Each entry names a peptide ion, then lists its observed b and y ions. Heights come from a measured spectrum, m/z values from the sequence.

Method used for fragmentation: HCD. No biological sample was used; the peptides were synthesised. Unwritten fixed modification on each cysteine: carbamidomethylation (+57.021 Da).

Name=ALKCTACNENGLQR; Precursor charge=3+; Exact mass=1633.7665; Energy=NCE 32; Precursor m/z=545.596
|mz|intensity|annotation|
|-----|-----|-----|
|175.119|240|y1|
|185.128|170|b2|
|287.655|30|b5²⁺|
|294.167|10|y5²⁺|
|303.178|270|y2|
|313.223|30|b3|
|323.173|40|b6²⁺|
|403.188|20|b7²⁺|
|416.262|130|y3|
|460.210|20|b8²⁺|
|473.283|739|y4|
|495.725|40|y8²⁺|
|524.731|70|b9²⁺|
|574.302|130|b5|
|587.326|999|y5|
|645.339|240|b6|
|661.782|20|y11²⁺|
|716.369|330|y6|
|725.830|300|y12²⁺|
|782.372|20|y13²⁺|
|805.370|80|b7|
|830.411|360|y7|
|919.412|60|b8|
|990.442|130|y8|
|1048.455|20|b9|
|1061.479|40|y9|
|1162.527|40|y10|
|1322.558|30|y11|
END

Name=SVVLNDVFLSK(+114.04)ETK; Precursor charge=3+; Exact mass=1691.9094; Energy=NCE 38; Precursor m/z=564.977
|mz|intensity|annotation|
|-----|-----|-----|
|147.113|150|y1|
|187.108|999|b2|
|248.160|140|y2|
|286.176|240|b3|
|377.203|150|y3|
|399.260|40|b4|
|513.303|50|b5|
|619.341|230|y4|
|628.330|80|b6|
|706.373|859|y5|
|819.457|579|y6|
|966.525|849|y7|
|1065.594|170|y8|
|1180.621|150|y9|
|1294.664|170|y10|
END

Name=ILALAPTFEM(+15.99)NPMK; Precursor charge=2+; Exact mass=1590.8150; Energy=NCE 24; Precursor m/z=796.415
|mz|intensity|annotation|
|-----|-----|-----|
|227.175|130|b2|
|298.213|330|b3|
|375.206|20|y3|
|411.297|110|b4|
|482.334|180|b5|
|489.249|10|y4|
|555.752|210|y9²⁺|
|591.270|80|y10²⁺|
|636.284|10|y5|
|647.812|10|y11²⁺|
|683.331|30|y12²⁺|
|739.873|10|y13²⁺|
|765.327|20|y6|
|912.395|20|y7|
|1013.443|20|y8|
|1110.496|999|y9|
|1181.533|240|y10|
|1294.617|60|y11|
|1365.654|80|y12|
END

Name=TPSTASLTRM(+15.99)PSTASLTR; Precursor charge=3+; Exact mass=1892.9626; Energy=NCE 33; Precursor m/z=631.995
|mz|intensity|annotation|
|-----|-----|-----|
|175.119|206|y1|
|199.108|396|b2|
|286.140|127|b3|
|387.187|32|b4|
|458.248|32|b9²⁺|
|476.283|48|y4|
|531.766|16|b10²⁺|
|547.320|111|y5|
|568.298|95|y10²⁺|
|618.822|174|y11²⁺|
|623.808|48|b12²⁺|
|648.367|127|y6|
|675.364|159|y12²⁺|
|718.880|619|y13²⁺|
|735.400|48|y7|
|753.367|16|b15²⁺|
|754.398|555|y14²⁺|
|759.388|32|b8|
|804.922|571|y15²⁺|
|832.452|285|y8|
|848.438|999|y16²⁺|
|896.965|111|y17²⁺|
|915.489|79|b9|
|979.488|48|y9|
END

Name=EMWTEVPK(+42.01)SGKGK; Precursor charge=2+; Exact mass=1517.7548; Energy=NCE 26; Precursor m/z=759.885
|mz|intensity|annotation|
|-----|-----|-----|
|147.113|20|y1|
|204.134|30|y2|
|261.090|100|b2|
|389.251|30|y4|
|447.170|70|b3|
|476.283|60|y5|
|486.280|20|y9²⁺|
|548.217|60|b4|
|629.843|380|y11²⁺|
|677.260|100|b5|
|695.363|80|y12²⁺|
|743.441|999|y7|
|776.328|100|b6|
|842.509|260|y8|
|971.552|230|y9|
|1072.600|340|y10|
|1258.679|130|y11|
END

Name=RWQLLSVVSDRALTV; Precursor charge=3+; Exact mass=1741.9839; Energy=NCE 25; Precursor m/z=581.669
|mz|intensity|annotation|
|-----|-----|-----|
|118.086|160|y1|
|219.134|410|y2|
|292.669|30|b4²⁺|
|349.211|60|b5²⁺|
|392.727|120|b6²⁺|
|430.745|90|y8²⁺|
|442.261|30|b7²⁺|
|471.246|80|b3|
|491.795|60|b8²⁺|
|535.311|30|b9²⁺|
|559.356|20|y5|
|584.330|210|b4|
|670.875|70|b11²⁺|
|674.383|120|y6|
|697.414|160|b5|
|706.394|180|b12²⁺|
|761.415|669|y7|
|762.936|999|b13²⁺|
|784.446|220|b6|
|813.460|549|b14²⁺|
|860.484|390|y8|
|883.515|420|b7|
|959.552|40|y9|
|982.583|30|b8|
|1046.584|130|y10|
END

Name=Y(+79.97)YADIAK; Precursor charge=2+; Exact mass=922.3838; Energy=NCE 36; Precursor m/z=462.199
|mz|intensity|annotation|
|-----|-----|-----|
|147.113|759|y1|
|218.150|749|y2|
|331.234|330|y3|
|407.100|999|b2|
|446.261|130|y4|
|478.137|340|b3|
|517.298|320|y5|
|593.164|979|b4|
|680.361|40|y6|
|706.248|30|b5|
END

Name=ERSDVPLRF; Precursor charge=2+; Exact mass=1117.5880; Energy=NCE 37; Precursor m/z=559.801
|mz|intensity|annotation|
|-----|-----|-----|
|166.086|122|y1|
|286.151|122|b2|
|322.187|73|y2|
|342.669|73|b6²⁺|
|435.271|49|y3|
|477.262|439|b8²⁺|
|488.210|999|b4|
|495.280|560|y8²⁺|
|532.324|658|y4|
|587.278|755|b5|
|631.393|755|y5|
|746.420|122|y6|
|797.415|244|b7|
|833.452|390|y7|
END

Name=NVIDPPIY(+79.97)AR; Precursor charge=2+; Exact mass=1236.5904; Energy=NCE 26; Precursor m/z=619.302
|mz|intensity|annotation|
|-----|-----|-----|
|175.119|30|y1|
|214.119|480|b2|
|327.203|150|b3|
|398.691|509|y6²⁺|
|442.230|110|b4|
|456.205|20|y7²⁺|
|512.747|30|y8²⁺|
|699.323|90|y5|
|796.375|999|y6|
|911.402|250|y7|
|1024.486|180|y8|
END